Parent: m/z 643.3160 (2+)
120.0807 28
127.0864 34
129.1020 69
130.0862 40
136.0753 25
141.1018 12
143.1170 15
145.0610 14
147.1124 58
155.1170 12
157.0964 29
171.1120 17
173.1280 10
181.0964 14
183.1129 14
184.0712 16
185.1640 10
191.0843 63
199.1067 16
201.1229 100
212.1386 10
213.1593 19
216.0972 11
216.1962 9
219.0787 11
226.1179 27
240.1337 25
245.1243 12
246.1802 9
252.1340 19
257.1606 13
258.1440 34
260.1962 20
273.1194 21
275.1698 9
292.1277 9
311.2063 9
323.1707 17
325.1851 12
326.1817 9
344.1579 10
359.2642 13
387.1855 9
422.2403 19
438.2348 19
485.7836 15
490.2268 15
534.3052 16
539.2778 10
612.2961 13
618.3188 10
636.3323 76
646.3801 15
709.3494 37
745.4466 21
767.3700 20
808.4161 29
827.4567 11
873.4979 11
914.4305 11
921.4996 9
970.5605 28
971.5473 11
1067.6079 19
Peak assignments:
147.1124 y1
275.1698 y2
438.2348 y3
539.2778 y4
636.3323 y5
767.3700 y6
914.4305 y7
157.0964 b2
130.0862 y1-17
257.1606 y2-18
258.1440 y2-17
618.3188 y5-18
226.1179 b3-18
129.1020 a2
216.0972 internal SGA
273.1194 internal GSGA
490.2268 internal PTYQ
120.0807 F immonium
136.0753 Y immonium
Proposed sequence: VGSGAFMPTYQK (near certain)
Modified residues: none; Error: +0.1 ppm; Explained intensity: 39%; Backbone bonds with an ion: 8 of 11; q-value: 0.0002; From protein: Thymidine phosphorylase (deoA, B4EWA3); Location: 205-216; Organism: Proteus mirabilis; Residues the ladder does not order: V1-G2, S3-A5
Apparently also in the isolation window: M[+15.9949]APPQVSAEVLK (2+, m/z 643.34): b2 219.0787, y2 260.1962, y3 359.2642, y7 745.4466, y8 873.4979, y10 1067.6079

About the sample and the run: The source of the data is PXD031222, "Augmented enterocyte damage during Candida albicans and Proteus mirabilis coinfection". Organisms in this study: Candida albicans and Proteus mirabilis HI4320. Recorded for this sample: strain: HI4320; medium: KBM cell culture medium; treatment: none (unconditioned medium); time: 5 h. The protease used was trypsin. Run on Q Exactive HF.